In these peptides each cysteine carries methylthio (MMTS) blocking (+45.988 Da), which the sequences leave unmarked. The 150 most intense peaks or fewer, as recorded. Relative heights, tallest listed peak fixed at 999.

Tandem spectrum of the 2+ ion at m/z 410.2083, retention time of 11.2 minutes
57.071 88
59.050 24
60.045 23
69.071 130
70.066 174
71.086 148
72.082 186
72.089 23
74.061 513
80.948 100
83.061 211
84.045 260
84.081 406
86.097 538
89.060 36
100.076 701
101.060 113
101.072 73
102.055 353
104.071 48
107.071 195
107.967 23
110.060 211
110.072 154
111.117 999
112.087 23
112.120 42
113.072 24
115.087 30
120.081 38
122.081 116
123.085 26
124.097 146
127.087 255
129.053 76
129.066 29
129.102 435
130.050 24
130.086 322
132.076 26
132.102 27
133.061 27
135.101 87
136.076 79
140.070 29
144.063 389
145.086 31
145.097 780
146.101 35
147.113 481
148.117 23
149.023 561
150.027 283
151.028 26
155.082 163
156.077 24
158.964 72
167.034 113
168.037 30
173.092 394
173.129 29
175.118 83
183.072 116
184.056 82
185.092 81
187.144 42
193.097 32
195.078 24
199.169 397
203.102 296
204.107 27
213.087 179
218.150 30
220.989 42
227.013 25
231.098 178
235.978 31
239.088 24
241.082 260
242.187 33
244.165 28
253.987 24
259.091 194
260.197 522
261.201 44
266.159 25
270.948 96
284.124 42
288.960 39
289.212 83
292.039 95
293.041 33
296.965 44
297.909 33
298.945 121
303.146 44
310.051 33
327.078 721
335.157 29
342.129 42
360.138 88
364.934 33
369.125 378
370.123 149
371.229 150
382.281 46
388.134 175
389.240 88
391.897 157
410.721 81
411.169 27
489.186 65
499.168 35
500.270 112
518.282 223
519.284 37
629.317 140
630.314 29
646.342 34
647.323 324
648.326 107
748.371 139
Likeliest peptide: ATEEQ(deam)LK [99%]
Modified residues: deamidation on Q5 | Calculated mass: 818.4022 Da | Cleavages seen: 6 of 6 | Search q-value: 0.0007 | Observed mass: 818.402 Da | Residues the ladder does not order: none
Assigned peaks: 74.061: imm. T, 84.045: imm. E-H2O, 84.081: imm. K-NH3, 86.097: imm. L/I, 102.055: imm. E, 129.102: y1-H2O, 130.086: y1-NH3, 145.097: a2, 146.101: a2+i, 147.113: y1, 148.117: y1+i, 155.082: b2-H2O, 173.092: b2, 242.187: y2-H2O, 260.197: y2, 261.201: y2+i, 284.124: b3-H2O, 342.129: TEE-H2O internal, 360.138: TEE internal, 370.123: EEQ(deam)-H2O internal, 371.229: y3-H2O, 388.134: EEQ(deam) internal, 389.240: y3, 500.270: y4-H2O, 518.282: y4, 519.284: y4+i, 629.317: y5-H2O, 647.323: y5, 648.326: y5+i, 748.371: y6

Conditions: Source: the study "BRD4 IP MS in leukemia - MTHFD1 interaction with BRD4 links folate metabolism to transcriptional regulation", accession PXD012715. Material from Homo sapiens was analysed. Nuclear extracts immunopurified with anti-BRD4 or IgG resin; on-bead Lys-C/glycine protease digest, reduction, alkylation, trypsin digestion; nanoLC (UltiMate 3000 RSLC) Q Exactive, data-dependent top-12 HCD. Experimental condition: material: nuclear extract of leukemia cells; extract: BRD4 immunopurification, on-bead digest. Digestion: trypsin. Note that the data were acquired on Q Exactive with HCD fragmentation.